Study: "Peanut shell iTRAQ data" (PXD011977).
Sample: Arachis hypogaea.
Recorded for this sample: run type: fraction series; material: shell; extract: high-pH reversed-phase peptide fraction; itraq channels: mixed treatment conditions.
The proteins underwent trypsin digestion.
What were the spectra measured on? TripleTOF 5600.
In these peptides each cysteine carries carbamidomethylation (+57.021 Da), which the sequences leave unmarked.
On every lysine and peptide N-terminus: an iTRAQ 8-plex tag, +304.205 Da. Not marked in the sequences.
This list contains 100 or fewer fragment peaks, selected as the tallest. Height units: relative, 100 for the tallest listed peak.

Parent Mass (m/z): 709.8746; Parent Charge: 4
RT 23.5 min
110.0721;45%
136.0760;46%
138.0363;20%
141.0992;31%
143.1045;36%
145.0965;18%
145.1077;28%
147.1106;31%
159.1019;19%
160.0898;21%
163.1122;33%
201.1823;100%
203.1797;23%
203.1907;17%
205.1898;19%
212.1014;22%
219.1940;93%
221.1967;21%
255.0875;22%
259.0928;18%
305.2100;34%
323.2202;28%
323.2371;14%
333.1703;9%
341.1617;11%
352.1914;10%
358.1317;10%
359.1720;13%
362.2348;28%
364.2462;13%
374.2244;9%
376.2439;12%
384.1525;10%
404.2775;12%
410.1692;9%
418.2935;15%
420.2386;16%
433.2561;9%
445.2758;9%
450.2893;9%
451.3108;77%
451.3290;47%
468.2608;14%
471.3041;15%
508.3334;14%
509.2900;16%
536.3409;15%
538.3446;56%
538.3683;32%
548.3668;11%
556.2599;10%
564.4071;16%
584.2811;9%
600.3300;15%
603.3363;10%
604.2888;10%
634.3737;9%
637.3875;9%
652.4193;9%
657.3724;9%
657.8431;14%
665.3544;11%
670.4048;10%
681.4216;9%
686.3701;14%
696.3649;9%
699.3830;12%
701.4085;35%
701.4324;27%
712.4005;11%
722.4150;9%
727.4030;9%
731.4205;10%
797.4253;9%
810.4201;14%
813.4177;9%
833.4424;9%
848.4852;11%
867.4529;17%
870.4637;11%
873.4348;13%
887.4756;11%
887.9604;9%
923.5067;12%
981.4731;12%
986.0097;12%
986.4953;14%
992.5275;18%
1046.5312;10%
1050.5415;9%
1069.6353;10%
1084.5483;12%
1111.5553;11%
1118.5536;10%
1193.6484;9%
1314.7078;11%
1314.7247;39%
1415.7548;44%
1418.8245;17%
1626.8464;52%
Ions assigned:
* 451.3108 = y1
* 538.3446 = y2
* 1626.8464 = b9
* 136.0760 = imm Y
* 1415.7548 = b7
* 701.4085 = y3
* 305.2100 = whole tag
* 362.2348 = b1
* 992.5275 = y6
* 509.2900 = b2
* 471.3041 = b3^2
* 986.4953 = b13-17^2
* 810.4201 = y12-18^2
* 468.2608 = y5^2
* 359.1720 = internal PNF
* 986.0097 = b13-18^2
* 699.3830 = b7-18^2
* 848.4852 = y4
* 887.4756 = b10^2
* 1314.7078 = b6
* 1046.5312 = y7-17
Putative IDs:
1. GFKEEDTPNFAGSFYSK: 99%
Monoisotopic mass: 2835.4847 Da
Precursor mass error: -5.4 ppm
Share of listed intensity explained: 28%
Backbone bonds with an ion: 13 of 16
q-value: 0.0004
Observed mass: 2835.469 Da